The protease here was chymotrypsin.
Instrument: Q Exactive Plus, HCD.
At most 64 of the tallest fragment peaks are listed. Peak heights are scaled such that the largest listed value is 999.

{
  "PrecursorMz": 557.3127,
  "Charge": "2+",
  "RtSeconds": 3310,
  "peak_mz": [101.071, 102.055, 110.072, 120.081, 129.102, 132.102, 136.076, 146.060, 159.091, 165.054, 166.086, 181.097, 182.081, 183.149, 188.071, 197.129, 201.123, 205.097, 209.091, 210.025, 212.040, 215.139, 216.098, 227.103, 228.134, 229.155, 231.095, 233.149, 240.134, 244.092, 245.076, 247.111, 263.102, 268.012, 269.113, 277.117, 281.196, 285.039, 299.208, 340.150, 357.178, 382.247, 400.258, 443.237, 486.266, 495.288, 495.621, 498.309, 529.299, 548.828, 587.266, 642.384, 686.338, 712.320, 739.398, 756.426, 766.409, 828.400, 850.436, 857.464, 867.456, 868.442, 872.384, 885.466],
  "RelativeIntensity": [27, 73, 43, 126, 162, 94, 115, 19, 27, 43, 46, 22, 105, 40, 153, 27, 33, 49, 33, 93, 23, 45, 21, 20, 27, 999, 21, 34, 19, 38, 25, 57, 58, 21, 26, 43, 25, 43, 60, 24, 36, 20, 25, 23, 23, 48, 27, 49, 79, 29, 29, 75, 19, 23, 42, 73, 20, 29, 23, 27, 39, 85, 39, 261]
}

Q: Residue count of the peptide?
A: The peptide has 10 residues.

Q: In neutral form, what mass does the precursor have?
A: A neutral mass of 1112.611 Da follows from (m/z − 1.00728) × 2.

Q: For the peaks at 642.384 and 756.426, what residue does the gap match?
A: The residue mass of asparagine (N) is 114.043, which matches the gap of 114.042.

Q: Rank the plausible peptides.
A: KAVTELNEPL, 99%

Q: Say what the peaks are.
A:
132.102	y1
229.155	y2
299.208	b3
400.258	b4
529.299	b5
642.384	b6
756.426	b7
885.466	b8
443.237	b8^2+
281.196	b3-H2O
382.247	b4-H2O
739.398	b7-NH3
867.456	b8-H2O
868.442	b8-NH3
201.123	int. VT
209.091	int. EP-H2O
216.098	int. NE-CO
227.103	int. EP
228.134	int. LN
244.092	int. NE
357.178	int. ELN
102.055	Imm-E

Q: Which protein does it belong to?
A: 14-3-3 protein eta (YWHAH, Q04917), residues 28 to 37.

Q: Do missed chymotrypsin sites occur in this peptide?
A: missed=1; after L6.

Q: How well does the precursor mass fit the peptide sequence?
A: With a calculated m/z of 557.3111, the error comes to +2.8 ppm.